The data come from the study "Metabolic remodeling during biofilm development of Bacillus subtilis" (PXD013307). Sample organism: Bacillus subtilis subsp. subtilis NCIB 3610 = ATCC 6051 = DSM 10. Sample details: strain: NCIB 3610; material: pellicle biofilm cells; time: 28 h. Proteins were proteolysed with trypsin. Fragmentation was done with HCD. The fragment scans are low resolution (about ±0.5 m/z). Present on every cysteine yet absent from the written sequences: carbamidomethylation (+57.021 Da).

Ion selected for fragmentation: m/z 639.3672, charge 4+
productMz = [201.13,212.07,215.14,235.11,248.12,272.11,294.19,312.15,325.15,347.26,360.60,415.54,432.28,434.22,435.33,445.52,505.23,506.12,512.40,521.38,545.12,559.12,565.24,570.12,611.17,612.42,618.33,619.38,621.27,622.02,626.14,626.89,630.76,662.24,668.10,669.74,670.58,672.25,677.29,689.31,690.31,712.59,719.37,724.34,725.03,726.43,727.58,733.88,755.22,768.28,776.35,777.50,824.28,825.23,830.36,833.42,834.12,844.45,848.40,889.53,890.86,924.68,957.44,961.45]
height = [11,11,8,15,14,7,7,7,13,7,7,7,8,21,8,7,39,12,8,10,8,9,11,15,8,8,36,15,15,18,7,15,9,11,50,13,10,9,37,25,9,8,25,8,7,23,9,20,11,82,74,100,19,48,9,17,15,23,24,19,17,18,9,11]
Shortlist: {"SIPHFLNRFEPITILSALASVTK": "99%"}
Calculated mass: 2553.4319 Da; Mass error: +3.0 ppm; Share of listed intensity explained: 34%; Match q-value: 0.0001; Neutral mass: 2553.440 Da; Order not shown by the fragments: S1-I2, P3-E10, T13-I14, T22-K23
Ion assignments:
ion	m/z
b2	201.13
y2	248.12
y3	347.26
y4	434.22
y4 isotope	435.33
y5	505.23
y5 isotope	506.12
y6	618.33
y6 isotope	619.38
b10^2	621.27
b11^2	669.74
b6-H2O	677.29
y7	689.31
y7 isotope	690.31
b12^2	726.43
y8	776.35
b14^2	833.42
y9	889.53